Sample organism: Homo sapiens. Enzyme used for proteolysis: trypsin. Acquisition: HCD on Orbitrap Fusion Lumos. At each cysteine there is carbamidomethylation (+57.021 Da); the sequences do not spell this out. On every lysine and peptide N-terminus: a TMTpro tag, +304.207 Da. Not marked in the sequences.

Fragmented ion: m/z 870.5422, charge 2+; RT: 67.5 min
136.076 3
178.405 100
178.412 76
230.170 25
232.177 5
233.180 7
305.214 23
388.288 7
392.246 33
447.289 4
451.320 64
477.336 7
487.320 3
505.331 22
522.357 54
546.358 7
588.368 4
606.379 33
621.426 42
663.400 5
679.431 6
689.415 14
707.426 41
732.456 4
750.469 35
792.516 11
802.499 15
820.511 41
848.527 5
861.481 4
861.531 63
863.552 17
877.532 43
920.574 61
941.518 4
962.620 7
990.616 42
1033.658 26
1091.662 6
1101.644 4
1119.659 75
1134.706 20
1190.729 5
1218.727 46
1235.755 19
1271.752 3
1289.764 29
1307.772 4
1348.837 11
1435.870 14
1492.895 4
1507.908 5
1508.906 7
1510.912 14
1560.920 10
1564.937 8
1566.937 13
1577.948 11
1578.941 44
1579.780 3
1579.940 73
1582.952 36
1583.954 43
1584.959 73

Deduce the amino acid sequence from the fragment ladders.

Since the precursor at m/z 870.5422 has charge 2+, its neutral mass is 1739.070 Da.

y series (read from the C-terminus; start 19.018, water plus a proton):
y1 451.320: +432.302 = K(+304.21)
y2 522.357: +71.037 = A
y3 621.426: +99.069 = V
y4 750.469: +129.043 = E
y5 863.552: +113.083 = L/I
y6 920.574: +57.022 = G
y7 1033.658: +113.084 = L/I
y8 1134.706: +101.048 = T
y9 1235.755: +101.049 = T
y10 1348.837: +113.082 = L/I
From the last y ion up to MH+: 391.24 = S with the terminal +304.21

b series read N-terminus first; origin at a proton (1.007):
b1 392.246: +391.239 = S with the terminal +304.21
b2 505.331: +113.085 = L/I
b3 606.379: +101.048 = T
b4 707.426: +101.047 = T
b5 820.511: +113.085 = L/I
b6 877.532: +57.021 = G
b7 990.616: +113.084 = L/I
b8 1119.659: +129.043 = E
b9 1218.727: +99.068 = V
b10 1289.764: +71.037 = A
From the last b ion to the whole peptide (MH+, less water): 432.30 = K(+304.21)

For the matched peptide, SLTTLGLEVAK, the calculated mass is 1739.069 Da. These steps cannot tell L from I.

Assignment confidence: very strong
Peak labels: 451.320: y1, 522.357: y2, 621.426: y3, 750.469: y4, 863.552: y5, 920.574: y6, 1033.658: y7, 1134.706: y8, 1235.755: y9, 1348.837: y10, 392.246: b1, 505.331: b2, 606.379: b3, 707.426: b4, 820.511: b5, 877.532: b6, 990.616: b7, 1119.659: b8, 1218.727: b9, 1289.764: b10, 732.456: y4-H2O, 487.320: b2-H2O, 588.368: b3-H2O, 689.415: b4-H2O, 802.499: b5-H2O, 1101.644: b8-H2O, 1271.752: b10-H2O, 477.336: a2, 679.431: a4, 792.516: a5, 962.620: a7, 1091.662: a8, 1190.729: a9, 861.531: p-H2O++, 305.214: whole tag